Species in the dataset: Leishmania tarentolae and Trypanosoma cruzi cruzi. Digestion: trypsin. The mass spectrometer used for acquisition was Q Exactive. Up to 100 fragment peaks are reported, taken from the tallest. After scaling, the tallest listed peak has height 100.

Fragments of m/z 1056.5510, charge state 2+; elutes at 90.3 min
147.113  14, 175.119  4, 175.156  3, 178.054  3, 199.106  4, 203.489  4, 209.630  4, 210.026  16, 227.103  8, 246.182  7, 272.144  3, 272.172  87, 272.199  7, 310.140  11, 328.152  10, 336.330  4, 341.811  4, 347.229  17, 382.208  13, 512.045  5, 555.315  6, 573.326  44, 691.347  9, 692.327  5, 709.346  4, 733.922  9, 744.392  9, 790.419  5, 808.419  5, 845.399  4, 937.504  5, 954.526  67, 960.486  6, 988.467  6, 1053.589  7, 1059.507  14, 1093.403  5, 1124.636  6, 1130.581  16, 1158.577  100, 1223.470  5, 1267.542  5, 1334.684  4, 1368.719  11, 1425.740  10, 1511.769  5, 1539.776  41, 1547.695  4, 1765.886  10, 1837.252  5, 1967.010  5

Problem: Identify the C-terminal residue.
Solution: It is lysine (K).

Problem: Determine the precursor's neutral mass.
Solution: (m/z − 1.00728) × 2 = 2111.087 Da.

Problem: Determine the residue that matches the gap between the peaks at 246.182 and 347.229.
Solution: Difference 101.047, in line with threonine (T) (residue mass 101.048).

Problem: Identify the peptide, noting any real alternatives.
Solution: GGSSELDRSVAVPLGNPETVK (prob. 99%)

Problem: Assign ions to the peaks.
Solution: y1 (147.113), internal PE-CO (199.106), internal PE (227.103), y2 (246.182), internal PET-H2O (310.140), internal PET (328.152), y3 (347.229), internal PLGN (382.208), y5-H2O (555.315), y5 (573.326), y14²⁺ (733.922), y7 (744.392), y9-NH3 (937.504), y9 (954.526), b10 (988.467), y10 (1053.589), b11 (1059.507), y11 (1124.636), a12 (1130.581), b12 (1158.577), b14 (1368.719), b15 (1425.740), b16 (1539.776), b18 (1765.886)

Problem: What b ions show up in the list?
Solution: b10, b11, b12, b14, b15, b16 and b18.

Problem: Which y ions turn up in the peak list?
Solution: y1, y2, y3, y5, y7, y9, y10, y11 and y14.

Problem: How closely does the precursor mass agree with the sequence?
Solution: The deviation from the calculated m/z of 1056.5502 is +0.8 ppm.

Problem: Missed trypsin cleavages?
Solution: The count is 1, after R8.